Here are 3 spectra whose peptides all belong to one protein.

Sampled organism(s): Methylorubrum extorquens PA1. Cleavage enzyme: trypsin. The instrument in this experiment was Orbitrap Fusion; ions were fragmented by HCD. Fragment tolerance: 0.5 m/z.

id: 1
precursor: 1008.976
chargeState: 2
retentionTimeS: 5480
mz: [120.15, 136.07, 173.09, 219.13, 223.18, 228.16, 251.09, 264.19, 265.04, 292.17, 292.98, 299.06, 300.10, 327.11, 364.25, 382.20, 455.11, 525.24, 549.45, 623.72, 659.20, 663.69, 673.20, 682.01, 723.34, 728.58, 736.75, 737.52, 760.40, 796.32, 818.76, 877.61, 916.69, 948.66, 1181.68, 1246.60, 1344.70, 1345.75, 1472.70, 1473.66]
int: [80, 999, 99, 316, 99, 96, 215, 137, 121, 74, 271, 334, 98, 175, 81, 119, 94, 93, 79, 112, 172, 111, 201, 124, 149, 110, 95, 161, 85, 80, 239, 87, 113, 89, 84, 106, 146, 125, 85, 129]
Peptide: YEMTPHPIEFVQYYSL [99%]
Ions assigned: [(120.15, "F immonium"), (219.13, "y2"), (292.98, "b2"), (364.25, "y3-18"), (382.20, "y3"), (525.24, "b4"), (673.20, "y5"), (1344.70, "b11"), (1345.75, "b11 isotope"), (1472.70, "b12")]

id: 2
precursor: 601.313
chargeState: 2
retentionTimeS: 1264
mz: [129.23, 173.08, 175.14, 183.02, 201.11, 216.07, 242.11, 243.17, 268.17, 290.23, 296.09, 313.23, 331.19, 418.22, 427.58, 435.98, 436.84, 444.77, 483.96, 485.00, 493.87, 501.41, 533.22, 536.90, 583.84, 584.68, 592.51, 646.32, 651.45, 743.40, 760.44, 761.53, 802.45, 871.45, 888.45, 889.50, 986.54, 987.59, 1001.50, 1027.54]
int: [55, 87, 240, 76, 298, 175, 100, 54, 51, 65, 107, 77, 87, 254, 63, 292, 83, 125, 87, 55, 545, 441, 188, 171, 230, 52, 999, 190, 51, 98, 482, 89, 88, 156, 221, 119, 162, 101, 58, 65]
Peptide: EALQNLDKDR [99%]
Ions assigned: [(173.08, "a2"), (175.14, "y1"), (183.02, "b2-18"), (201.11, "b2"), (290.23, "y2"), (296.09, "b3-18"), (418.22, "y3"), (444.77, "y7^2+"), (501.41, "y8^2+"), (533.22, "y4"), (536.90, "y9^2+"), (592.51, "precursor-18^2+"), (646.32, "y5"), (651.45, "b6-18"), (743.40, "y6-17"), (760.44, "y6"), (761.53, "y6 isotope"), (871.45, "y7-17"), (888.45, "y7"), (889.50, "y7 isotope"), (1001.50, "y8"), (1027.54, "b9")]

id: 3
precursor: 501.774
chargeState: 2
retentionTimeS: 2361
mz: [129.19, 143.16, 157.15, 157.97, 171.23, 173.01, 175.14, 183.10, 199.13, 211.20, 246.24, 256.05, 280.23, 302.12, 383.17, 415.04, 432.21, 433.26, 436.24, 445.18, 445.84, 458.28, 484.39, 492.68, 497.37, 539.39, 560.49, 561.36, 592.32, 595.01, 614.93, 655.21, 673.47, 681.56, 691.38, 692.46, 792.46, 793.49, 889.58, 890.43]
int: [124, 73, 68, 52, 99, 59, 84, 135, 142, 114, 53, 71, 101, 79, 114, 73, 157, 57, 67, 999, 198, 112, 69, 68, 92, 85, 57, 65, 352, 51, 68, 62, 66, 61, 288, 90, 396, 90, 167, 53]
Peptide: IPTVC(cam)GSLR [99%]
Ions assigned: [(157.15, "y1-18"), (175.14, "y1"), (183.10, "a2"), (211.20, "b2"), (432.21, "y4"), (433.26, "y4 isotope"), (436.24, "y8-18^2+"), (445.18, "y8^2+"), (592.32, "y5"), (673.47, "y6-18"), (691.38, "y6"), (692.46, "y6 isotope"), (792.46, "y7"), (793.49, "y7 isotope"), (889.58, "y8"), (890.43, "y8 isotope")]

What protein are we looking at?
Glutamine synthetase (glnA, A0A1S1P5A7).

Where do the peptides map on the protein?
IPTVCGSLR (408-416), EALQNLDKDR (417-426), YEMTPHPIEFVQYYSL (454-469).

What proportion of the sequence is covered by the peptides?
The coverage comes to 35 of 469 residues, or 7%.